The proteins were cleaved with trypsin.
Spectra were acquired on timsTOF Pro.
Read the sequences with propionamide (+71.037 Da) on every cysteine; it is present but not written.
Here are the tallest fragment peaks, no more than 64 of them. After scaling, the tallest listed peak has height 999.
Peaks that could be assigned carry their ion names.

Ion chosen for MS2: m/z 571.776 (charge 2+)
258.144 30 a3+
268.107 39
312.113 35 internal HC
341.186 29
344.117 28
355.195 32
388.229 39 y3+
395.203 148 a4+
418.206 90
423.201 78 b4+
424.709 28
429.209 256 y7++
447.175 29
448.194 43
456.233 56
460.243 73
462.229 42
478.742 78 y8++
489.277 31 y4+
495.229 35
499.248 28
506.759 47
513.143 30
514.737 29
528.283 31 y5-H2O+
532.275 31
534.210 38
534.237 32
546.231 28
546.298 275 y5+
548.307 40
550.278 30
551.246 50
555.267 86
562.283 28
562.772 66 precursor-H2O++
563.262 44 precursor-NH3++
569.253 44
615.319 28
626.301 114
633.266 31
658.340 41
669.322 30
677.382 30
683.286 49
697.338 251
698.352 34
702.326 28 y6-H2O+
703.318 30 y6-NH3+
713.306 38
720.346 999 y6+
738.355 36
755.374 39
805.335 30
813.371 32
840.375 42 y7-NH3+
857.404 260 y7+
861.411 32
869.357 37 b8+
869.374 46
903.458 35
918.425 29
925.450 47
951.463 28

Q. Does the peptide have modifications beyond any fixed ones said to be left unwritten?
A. No, none.

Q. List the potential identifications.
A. {"GEVHCGTNVR": 0.99}

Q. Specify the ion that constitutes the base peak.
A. At m/z 720.346 the ion is y6+, which denotes the last 6 residues (CGTNVR), charge 1+.